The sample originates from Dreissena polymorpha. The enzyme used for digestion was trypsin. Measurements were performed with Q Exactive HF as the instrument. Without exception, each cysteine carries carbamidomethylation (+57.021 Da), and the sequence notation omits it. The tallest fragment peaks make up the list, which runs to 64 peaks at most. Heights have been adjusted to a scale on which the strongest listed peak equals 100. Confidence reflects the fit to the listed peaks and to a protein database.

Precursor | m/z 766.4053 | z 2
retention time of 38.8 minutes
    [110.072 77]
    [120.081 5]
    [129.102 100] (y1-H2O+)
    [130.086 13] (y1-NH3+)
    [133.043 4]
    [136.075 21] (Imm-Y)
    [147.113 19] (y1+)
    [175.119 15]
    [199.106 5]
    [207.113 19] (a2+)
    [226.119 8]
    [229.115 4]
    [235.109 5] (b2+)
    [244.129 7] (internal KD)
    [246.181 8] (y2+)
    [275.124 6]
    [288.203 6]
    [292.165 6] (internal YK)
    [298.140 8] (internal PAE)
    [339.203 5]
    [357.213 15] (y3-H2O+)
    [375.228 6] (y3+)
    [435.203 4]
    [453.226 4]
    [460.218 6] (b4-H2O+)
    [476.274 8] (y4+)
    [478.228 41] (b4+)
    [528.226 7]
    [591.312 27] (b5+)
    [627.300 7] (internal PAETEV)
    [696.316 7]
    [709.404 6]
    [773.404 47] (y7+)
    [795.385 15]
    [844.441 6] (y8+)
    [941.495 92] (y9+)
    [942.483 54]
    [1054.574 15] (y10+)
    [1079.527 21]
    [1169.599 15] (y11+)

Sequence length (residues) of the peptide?
It has 14 residues.

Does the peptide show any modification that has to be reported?
The answer is no.

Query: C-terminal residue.
That is lysine (K).

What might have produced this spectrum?
AYKDLPAPAETEVK - 99%

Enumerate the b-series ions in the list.
b2, b4 and b5.

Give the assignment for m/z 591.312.
Peak at m/z 591.312, assigned b5+: the first 5 residues (AYKDL), charge 1+.

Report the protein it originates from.
UTP--glucose-1-phosphate uridylyltransferase (DPMN_088447, A0A9D4QXW2), residues 89 to 102.